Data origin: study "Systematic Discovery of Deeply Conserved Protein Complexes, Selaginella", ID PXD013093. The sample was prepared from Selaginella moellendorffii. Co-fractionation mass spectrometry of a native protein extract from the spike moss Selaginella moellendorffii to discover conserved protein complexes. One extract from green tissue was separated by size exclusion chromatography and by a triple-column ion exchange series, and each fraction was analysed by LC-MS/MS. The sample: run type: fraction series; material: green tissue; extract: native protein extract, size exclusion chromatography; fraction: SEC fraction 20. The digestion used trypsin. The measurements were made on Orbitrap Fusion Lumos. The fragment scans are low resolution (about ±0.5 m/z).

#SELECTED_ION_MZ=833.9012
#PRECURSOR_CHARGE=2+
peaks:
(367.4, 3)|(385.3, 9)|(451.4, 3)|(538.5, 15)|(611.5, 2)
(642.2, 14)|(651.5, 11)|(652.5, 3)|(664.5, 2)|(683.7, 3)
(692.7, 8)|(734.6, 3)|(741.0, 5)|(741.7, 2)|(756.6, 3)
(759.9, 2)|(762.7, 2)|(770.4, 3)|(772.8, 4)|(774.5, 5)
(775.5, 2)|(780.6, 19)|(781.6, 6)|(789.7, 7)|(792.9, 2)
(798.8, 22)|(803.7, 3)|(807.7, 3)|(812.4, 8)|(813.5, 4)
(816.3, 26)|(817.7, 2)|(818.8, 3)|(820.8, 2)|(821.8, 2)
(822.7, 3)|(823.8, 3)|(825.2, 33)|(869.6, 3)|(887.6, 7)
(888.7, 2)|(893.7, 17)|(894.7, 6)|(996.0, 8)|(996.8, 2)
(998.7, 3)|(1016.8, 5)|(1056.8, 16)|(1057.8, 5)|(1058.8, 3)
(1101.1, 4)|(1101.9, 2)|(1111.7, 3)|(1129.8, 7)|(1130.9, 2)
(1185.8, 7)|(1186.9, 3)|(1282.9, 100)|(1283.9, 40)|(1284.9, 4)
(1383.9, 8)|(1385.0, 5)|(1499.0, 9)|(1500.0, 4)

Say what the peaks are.
y3	451.4
y4	538.5
y5	651.5
y6	780.6
y7	893.7
y8	1056.8
y9	1185.8
y10	1282.9
y10^2+	642.2
y11	1383.9
y11^2+	692.7
y12	1499.0
y13^2+	798.8
b4	385.3
b6	611.5
b7	774.5
b8	887.6
b9	1016.8
b10	1129.8
y6-H2O	762.7
b4-H2O	367.4
b7-H2O	756.6
b8-H2O	869.6
b9-H2O	998.7
b10-H2O	1111.7
p-H2O^2+	825.2
y5 isotope	652.5
b7 isotope	775.5
y6 isotope	781.6
b8 isotope	888.7
y7 isotope	894.7
y8 isotope	1057.8
b10 isotope	1130.9
y9 isotope	1186.9
y10 isotope	1283.9
y11 isotope	1385.0
y12 isotope	1500.0

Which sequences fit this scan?
APDTPEYLEISFER
Match confidence: confident, 99%
Other possibilities: none

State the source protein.
argininosuccinate synthase (SELMODRAFT_103224, D8RWH5), residues 241 to 254 (not unique: other genes encoding it, 1).

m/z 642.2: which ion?
You are looking at y10^2+ at m/z 642.2, which corresponds to the last 10 residues (PEYLEISFER), charge 2+.

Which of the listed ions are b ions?
b4, b6, b7, b8, b9 and b10.